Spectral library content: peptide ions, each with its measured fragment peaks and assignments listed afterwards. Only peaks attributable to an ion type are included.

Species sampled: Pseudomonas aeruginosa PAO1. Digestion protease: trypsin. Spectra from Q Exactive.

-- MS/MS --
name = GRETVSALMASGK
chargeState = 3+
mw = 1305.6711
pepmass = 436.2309
mass/charge;int;assignment
204.1335;40;y2
291.1644;69;y3
362.2040;35;y4
444.2177;35;b4
493.2449;100;y5
606.3224;34;y6
630.3136;28;b6
701.3547;85;b7
Assignment confidence: near certain